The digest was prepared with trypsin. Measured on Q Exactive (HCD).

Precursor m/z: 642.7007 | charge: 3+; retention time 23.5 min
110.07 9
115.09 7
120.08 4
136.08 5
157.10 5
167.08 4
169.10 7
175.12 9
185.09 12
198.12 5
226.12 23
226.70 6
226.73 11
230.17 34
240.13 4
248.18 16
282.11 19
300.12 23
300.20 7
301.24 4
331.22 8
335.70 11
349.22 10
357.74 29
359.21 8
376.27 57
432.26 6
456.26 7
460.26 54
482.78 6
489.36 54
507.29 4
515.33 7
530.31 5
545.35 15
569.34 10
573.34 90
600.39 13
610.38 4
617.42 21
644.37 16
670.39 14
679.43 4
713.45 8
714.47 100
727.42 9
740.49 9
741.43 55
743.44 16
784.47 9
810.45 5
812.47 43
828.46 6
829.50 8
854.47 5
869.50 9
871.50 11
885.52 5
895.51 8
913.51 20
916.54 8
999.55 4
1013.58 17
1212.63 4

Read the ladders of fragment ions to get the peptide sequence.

With m/z 642.7007 and charge 3+, the precursor has a neutral mass of 1925.080 Da.

y ions, from the C-terminus, starting at water plus a proton (19.018):
y1 376.27: +357.25 = K(+229.16)
y2 489.36: +113.09 = L/I
y3 617.42: +128.06 = Q
y4 714.47: +97.05 = P
y5 829.50: +115.03 = D
y7 1013.58: +184.08 = a gap, perhaps P + S
Going from the last y ion to the whole peptide (MH+): 912.51 = a stretch that the mass alone does not identify

Series: b; read from: N-terminus; start: a proton (1.007):
b1 331.22: +330.21 = T with the terminal +229.16
b2 460.26: +129.04 = E
b3 573.34: +113.08 = L/I
b4 670.39: +97.05 = P
b5 741.43: +71.04 = A
b6 812.47: +71.04 = A
b7 913.51: +101.04 = T
b? 1212.63: +299.12 = a stretch that the mass alone does not identify

Combined: (tmt)-TELPAAT{184.08}DPQLK(tmt). These steps give only the mass of each gap. Any L could be I.

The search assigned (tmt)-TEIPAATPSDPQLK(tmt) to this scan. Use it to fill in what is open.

184.08 Da is PS, whose residues add up to 184.085.
Calculated mass 1925.088 Da; observed 1925.080 Da.

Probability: 0.99
Peak annotations:
714.47,y4
573.34,b3
376.27,y1
741.43,b5
460.26,b2
489.36,y2
812.47,b6
230.17,whole tag
357.74,y4²⁺
226.12,int. PQ
300.12,int. PSD
617.42,y3
913.51,b7
282.11,int. PSD-H2O
1013.58,y7
545.35,a3
670.39,b4
600.39,y3-NH3
185.09,int. PS
349.22,y4-NH3²⁺
784.47,a6
331.22,b1
713.45,a5
829.50,y5
169.10,int. PA
432.26,a2
157.10,int. PS-CO
198.12,int. PQ-CO
885.52,a7
167.08,int. PS-H2O
240.13,int. PAA
507.29,y7²⁺
1212.63,b10
Apparently also in the isolation window: (tmt)-EPLTGTTQQVEIQVR/3 at m/z 643.36, with y1 175.12, b2 456.26, y4 515.33, b3 569.34, y5 644.37, b5 727.42, y6 743.44, b6 828.46, y7 871.50, y8 999.55